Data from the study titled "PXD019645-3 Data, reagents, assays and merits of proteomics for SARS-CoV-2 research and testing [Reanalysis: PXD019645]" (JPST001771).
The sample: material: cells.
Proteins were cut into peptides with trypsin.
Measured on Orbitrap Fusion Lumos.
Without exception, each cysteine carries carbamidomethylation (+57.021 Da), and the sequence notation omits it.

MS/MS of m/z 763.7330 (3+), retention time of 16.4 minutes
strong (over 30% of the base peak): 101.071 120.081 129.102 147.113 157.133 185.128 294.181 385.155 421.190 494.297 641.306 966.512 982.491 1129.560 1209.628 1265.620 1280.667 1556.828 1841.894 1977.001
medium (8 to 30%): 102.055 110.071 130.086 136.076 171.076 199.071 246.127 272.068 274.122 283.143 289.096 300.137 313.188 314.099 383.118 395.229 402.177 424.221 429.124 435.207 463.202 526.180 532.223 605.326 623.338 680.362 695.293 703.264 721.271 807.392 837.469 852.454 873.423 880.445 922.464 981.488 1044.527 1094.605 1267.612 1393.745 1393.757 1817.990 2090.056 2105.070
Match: ALQCLFYLADKETIESLFK (confidence 99%)
Modifications: only the fixed ones
Formula: C106H165N23O31S
Calculated monoisotopic mass: 2288.1763 Da
Error: +0.4 ppm
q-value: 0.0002
Precursor neutral mass: 2288.177 Da
Peak labels: 147.11 -> y1; 294.18 -> y2; 494.30 -> y4; 623.34 -> y5; 837.47 -> y7; 966.51 -> y8; 1094.61 -> y9; 1209.63 -> y10; 605.33 -> y10(2+); 1280.67 -> y11; 1393.76 -> y12; 1556.83 -> y13; 852.45 -> y14(2+); 1977.00 -> y16; 2105.07 -> y17; 185.13 -> b2; 313.19 -> b3; 129.10 -> y1-H2O; 130.09 -> y1-NH3; 1044.53 -> y17-NH3(2+); 157.13 -> a2; 246.13 -> CL-CO internal; 274.12 -> CL internal; 289.10 -> QC internal; 402.18 -> LQC internal; 421.19 -> CLF internal; 424.22 -> LFY internal; 101.07 -> imm Q; 102.06 -> imm E; 120.08 -> imm F; 136.08 -> imm Y